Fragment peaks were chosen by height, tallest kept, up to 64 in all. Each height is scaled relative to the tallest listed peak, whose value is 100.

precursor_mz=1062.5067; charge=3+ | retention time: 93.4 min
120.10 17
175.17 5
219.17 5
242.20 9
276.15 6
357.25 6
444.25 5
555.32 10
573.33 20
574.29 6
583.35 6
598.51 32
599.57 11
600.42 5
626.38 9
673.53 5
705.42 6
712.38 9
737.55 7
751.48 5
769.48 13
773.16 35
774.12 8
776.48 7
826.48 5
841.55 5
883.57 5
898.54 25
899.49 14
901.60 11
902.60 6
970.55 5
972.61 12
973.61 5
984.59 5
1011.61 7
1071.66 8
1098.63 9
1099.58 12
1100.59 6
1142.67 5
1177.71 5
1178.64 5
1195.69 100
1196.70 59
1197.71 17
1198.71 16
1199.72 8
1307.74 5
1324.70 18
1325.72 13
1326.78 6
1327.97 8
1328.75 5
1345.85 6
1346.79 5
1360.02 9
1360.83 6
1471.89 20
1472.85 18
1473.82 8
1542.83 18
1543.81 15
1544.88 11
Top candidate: IQDSEPVGGSEVFQAVAFEPSIGEESSFSR
Confidence: 99%
Monoisotopic mass: 3184.4837 Da
Precursor error: +4.6 ppm
Explained intensity: 69%
Cleavages seen: 21 of 29
Protein match: Transmembrane protein (TGME49_258860, A0A125YTH2)
Residues: 489-518
Precursor neutral mass: 3184.498 Da
What each peak is: y11 at 1195.69 | y11 13C at 1196.70 | b15 2+ at 773.16 | y11 2+ at 598.51 | y8 at 898.54 | b5 at 573.33 | y13 at 1471.89 | y14 at 1542.83 | y12 at 1324.70 | Imm-F at 120.10 | y14 13C at 1543.81 | y8 13C at 899.49 | y12 13C at 1325.72 | b7 at 769.48 | b11 at 1099.58 | b5-H2O at 555.32 | y10 at 1098.63 | y6 at 712.38 | b2 at 242.20 | a11 at 1071.66 | y9 at 1011.61 | y5 at 583.35 | b11 13C at 1100.59 | b5 13C at 574.29 | b3 at 357.25 | y7 at 841.55 | y11-NH3 at 1178.64 | b4 at 444.25 | b9 at 883.57 | y1 at 175.17 | b8 at 826.48 | b10 at 970.55 | y11-H2O at 1177.71 | b7-H2O at 751.48

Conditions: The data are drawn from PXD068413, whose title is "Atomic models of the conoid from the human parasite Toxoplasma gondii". Sampled organism(s): Toxoplasma gondii. The digestion used trypsin. Analysis was carried out on Orbitrap Eclipse. Low-resolution MS/MS; allow 0.5 m/z on fragment masses.